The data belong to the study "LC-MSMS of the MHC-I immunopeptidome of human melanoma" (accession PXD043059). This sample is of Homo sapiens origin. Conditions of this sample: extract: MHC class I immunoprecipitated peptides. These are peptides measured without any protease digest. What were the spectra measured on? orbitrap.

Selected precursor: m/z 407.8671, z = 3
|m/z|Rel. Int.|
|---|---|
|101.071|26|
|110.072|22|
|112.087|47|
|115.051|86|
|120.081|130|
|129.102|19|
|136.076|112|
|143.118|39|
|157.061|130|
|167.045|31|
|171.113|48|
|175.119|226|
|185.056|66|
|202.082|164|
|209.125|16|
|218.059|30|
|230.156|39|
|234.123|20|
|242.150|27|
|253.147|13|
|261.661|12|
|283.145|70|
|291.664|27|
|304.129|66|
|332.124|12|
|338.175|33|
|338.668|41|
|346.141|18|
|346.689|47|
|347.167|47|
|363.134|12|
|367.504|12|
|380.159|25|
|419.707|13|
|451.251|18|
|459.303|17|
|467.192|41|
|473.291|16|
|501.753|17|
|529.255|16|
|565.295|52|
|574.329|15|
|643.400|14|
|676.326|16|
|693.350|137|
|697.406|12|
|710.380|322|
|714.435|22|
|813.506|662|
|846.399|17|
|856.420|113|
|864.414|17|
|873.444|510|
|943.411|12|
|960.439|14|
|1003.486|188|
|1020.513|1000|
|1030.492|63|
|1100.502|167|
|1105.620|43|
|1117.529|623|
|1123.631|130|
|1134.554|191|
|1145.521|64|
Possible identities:
1. SNFYQNHRR [99%]
PTMs: none
Chemical formula: C52H76N20O15
Calculated mass: 1220.5799 Da
Precursor mass error: -0.4 ppm
Bonds covered: 6 of 8
From protein: Cell cycle control protein 50A (TMEM30A, Q9NV96)
Precursor neutral mass: 1220.579 Da
Identified fragments: 175.119 = y1; 291.664 = y4²⁺; 710.380 = y5; 873.444 = y6; 1020.513 = y7; 1134.554 = y8; 202.082 = b2; 451.251 = y3-NH3; 565.295 = y4-NH3; 693.350 = y5-NH3; 856.420 = y6-NH3; 1003.486 = y7-NH3; 1117.529 = y8-NH3; 185.056 = b2-NH3; 332.124 = b3-NH3; 101.071 = imm(Q); 110.072 = imm(H); 112.087 = imm(R-NH3); 120.081 = imm(F); 136.076 = imm(Y)